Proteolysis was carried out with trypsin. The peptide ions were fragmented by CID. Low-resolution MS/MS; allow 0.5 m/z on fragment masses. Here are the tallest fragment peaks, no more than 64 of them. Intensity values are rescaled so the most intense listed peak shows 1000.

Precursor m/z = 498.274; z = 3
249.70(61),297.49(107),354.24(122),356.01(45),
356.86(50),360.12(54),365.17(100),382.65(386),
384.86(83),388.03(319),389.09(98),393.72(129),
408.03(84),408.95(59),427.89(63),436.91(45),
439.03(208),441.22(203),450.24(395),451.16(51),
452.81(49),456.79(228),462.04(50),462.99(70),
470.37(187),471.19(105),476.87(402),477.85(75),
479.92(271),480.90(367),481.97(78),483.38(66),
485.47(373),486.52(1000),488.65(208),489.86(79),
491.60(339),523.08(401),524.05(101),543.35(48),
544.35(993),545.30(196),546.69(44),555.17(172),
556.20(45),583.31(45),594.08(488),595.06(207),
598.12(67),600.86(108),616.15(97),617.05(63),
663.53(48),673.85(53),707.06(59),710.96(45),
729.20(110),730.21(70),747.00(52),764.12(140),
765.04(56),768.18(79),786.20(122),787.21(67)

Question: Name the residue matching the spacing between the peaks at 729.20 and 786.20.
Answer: They sit 57.00 apart, and that matches glycine (G) (residue mass 57.02).

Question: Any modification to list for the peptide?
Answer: No modifications to list.

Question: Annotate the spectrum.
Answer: [(408.03, "y3"), (523.08, "y4"), (594.08, "y5"), (297.49, "y5++"), (354.24, "y6++"), (764.12, "y7"), (382.65, "y7++"), (439.03, "y8++"), (544.35, "y10++"), (600.86, "y11++"), (616.15, "b5"), (729.20, "b6"), (365.17, "b6++"), (786.20, "b7"), (393.72, "b7++"), (450.24, "b8++"), (485.47, "b9++"), (388.03, "b3-H2O"), (598.12, "b5-H2O"), (441.22, "b8-H2O++"), (476.87, "b9-H2O++"), (389.09, "b3-H2O isotope"), (524.05, "y4 isotope"), (595.06, "y5 isotope"), (765.04, "y7 isotope"), (787.21, "b7 isotope")]

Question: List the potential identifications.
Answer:
  EYLPILGLADFNK (confident, 99%)

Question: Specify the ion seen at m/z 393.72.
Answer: The ion observed at m/z 393.72 is b7++. It represents the first 7 residues (EYLPILG), charge 2+.